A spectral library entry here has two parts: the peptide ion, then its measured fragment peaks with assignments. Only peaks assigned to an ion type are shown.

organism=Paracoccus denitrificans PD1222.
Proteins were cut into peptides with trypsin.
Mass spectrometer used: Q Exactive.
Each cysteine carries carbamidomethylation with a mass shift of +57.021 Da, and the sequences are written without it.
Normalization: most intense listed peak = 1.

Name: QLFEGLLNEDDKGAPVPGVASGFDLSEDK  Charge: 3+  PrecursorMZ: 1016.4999
214.155 (0.34) (a2)
224.139 (0.08) (b2-H2O)
242.150 (0.21) (b2)
254.150 (0.12) (internal-VPG)
262.140 (0.08) (y2)
277.119 (0.09) (internal-FE)
325.187 (0.09) (internal-GAPV)
334.140 (0.14) (internal-FEG)
372.192 (0.13) (b3-NH3)
389.219 (0.13) (b3)
478.214 (0.10) (y4)
500.252 (0.06) (b4-H2O)
518.263 (0.04) (b4)
558.258 (0.14) (b5-NH3)
591.298 (0.13) (y5)
661.317 (0.44) (y13^2)
670.355 (0.04) (b6-H2O)
671.345 (0.10) (b6-NH3)
688.373 (0.05) (b6)
706.324 (0.07) (y6)
757.364 (0.04) (b14-NH3^2)
783.444 (0.04) (b7-H2O)
784.432 (0.05) (b7-NH3)
853.398 (0.04) (y7)
910.416 (0.12) (y8)
997.449 (0.21) (y9)
1010.503 (0.05) (p-H2O^3)
1068.486 (0.28) (y10)
1124.025 (0.06) (y22^2)
1142.543 (0.04) (b10-NH3)
1167.561 (0.05) (y11)
1180.568 (0.09) (y23^2)
1224.578 (0.11) (y12)
1256.592 (0.04) (b11-H2O)
1303.618 (0.06) (y13-H2O)
1321.629 (1.00) (y13)
1330.146 (0.04) (y26^2)
1403.681 (0.09) (y27^2)
1442.692 (0.05) (b13-NH3)
1512.730 (0.04) (b14-H2O)
1513.725 (0.13) (b14-NH3)
1517.749 (0.22) (y15)
1530.742 (0.08) (b14)
1709.849 (0.06) (b16-NH3)
1726.865 (0.04) (b16)
Chance of being right: 0.99

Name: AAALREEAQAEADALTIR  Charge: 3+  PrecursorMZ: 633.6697
143.082 (0.53) (b2)
175.119 (0.71) (y1)
288.203 (0.11) (y2)
389.251 (0.53) (y3)
470.747 (0.20) (b9^2)
502.335 (0.30) (y4)
506.261 (0.24) (b10^2)
573.373 (0.73) (y5)
688.400 (0.81) (y6)
741.388 (0.45) (b7)
759.437 (1.00) (y7)
812.430 (0.47) (b8)
878.968 (0.23) (y16^2)
888.478 (0.66) (y8)
940.487 (0.55) (b9)
959.510 (0.37) (y9)
1011.521 (0.21) (b10)
Chance of being right: 0.99

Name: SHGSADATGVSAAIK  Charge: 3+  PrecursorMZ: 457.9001
110.072 (0.34) (H immonium)
129.103 (1.00) (y1-H2O)
130.087 (0.25) (y1-NH3)
131.082 (0.07) (internal-SA-CO)
147.113 (0.46) (y1)
157.097 (0.14) (internal-GV)
159.077 (0.25) (internal-SA)
195.088 (0.12) (internal-HG)
197.104 (0.10) (a2)
225.098 (0.56) (b2)
230.114 (0.35) (internal-ATG)
260.197 (0.25) (y2)
282.121 (0.11) (b3)
329.184 (0.08) (internal-ATGV)
331.234 (0.18) (y3)
355.149 (0.12) (b8-H2O^2)
369.152 (0.09) (b4)
383.658 (0.17) (b9-H2O^2)
402.272 (0.13) (y4)
422.178 (0.07) (b5-H2O)
451.897 (0.07) (p-H2O^3)
489.304 (0.85) (y5)
537.207 (0.08) (b6-H2O)
555.217 (0.52) (b6)
588.373 (0.24) (y6)
598.257 (0.10) (a7)
626.253 (0.43) (b7)
645.393 (0.79) (y7)
746.447 (0.13) (y8)
766.306 (0.14) (b9-H2O)
784.324 (0.15) (b9)
Chance of being right: 0.99

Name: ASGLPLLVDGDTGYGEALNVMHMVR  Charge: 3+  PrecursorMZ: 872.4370
183.150 (0.75) (internal-LP-CO)
185.165 (0.14) (internal-LV-CO)
187.073 (0.06) (internal-GE)
198.088 (1.00) (b3-H2O)
211.145 (0.95) (internal-LP)
213.160 (0.09) (internal-LV)
216.098 (0.63) (b3)
258.146 (0.07) (internal-SGL)
268.166 (0.04) (internal-GLP)
274.189 (0.12) (y2)
301.187 (0.92) (a4)
324.228 (0.72) (internal-LPL)
329.182 (0.23) (b4)
398.240 (0.04) (internal-ALNV)
405.229 (0.24) (y3)
423.297 (0.18) (internal-PLLV)
538.325 (0.28) (internal-PLLVD)
542.288 (0.35) (y4)
624.410 (0.09) (a7)
628.819 (0.08) (y11^2)
652.406 (0.08) (b7)
673.328 (0.42) (y5)
738.858 (0.07) (y13^2)
772.396 (0.19) (y6)
789.382 (0.13) (y14^2)
875.401 (0.19) (y16^2)
886.439 (0.52) (y7)
924.416 (0.04) (y17-NH3^2)
924.912 (0.06) (y17-NH3^2 isotope)
932.921 (0.42) (y17^2)
982.454 (0.45) (y18^2)
999.526 (0.25) (y8)
1038.998 (0.32) (y19^2)
1070.558 (0.32) (y9)
1095.532 (0.13) (y20^2)
1135.059 (0.09) (y21-H2O^2)
1144.064 (0.68) (y21^2)
1199.604 (0.10) (y10)
1256.627 (0.51) (y11)
1419.697 (0.12) (y12)
1476.709 (0.25) (y13)
1577.766 (0.21) (y14)
1749.807 (0.22) (y16)
1864.834 (0.26) (y17)
1963.902 (0.07) (y18)
Chance of being right: 0.99

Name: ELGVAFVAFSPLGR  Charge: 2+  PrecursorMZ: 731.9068
120.081 (0.17) (F immonium)
129.103 (0.39) (internal-GV-CO)
143.118 (0.12) (internal-LG-CO)
157.097 (0.06) (internal-GV)
171.113 (0.11) (internal-LG)
175.120 (0.22) (y1)
191.119 (0.04) (internal-AF-CO)
215.139 (0.41) (a2)
219.113 (0.06) (internal-AF)
225.124 (0.32) (b2-H2O)
228.135 (0.23) (internal-GVA)
232.140 (0.10) (y2)
235.108 (0.03) (internal-FS)
243.134 (0.22) (b2)
282.146 (0.11) (b3-H2O)
300.155 (0.49) (b3)
318.183 (0.06) (internal-VAF)
345.223 (0.04) (y3)
371.230 (0.14) (a4)
375.204 (0.04) (internal-GVAF)
381.212 (0.27) (b4-H2O)
389.218 (0.03) (internal-AFVA)
399.221 (0.05) (b4)
425.246 (0.11) (y4-NH3)
442.275 (0.24) (y4)
452.251 (0.32) (b5-H2O)
529.312 (0.31) (y5)
599.320 (0.05) (b6-H2O)
617.324 (0.05) (b6)
676.380 (0.39) (y6)
747.415 (0.92) (y7)
846.483 (0.66) (y8)
993.551 (0.73) (y9)
1064.589 (1.00) (y10)
1220.680 (0.22) (y12)
Chance of being right: 0.99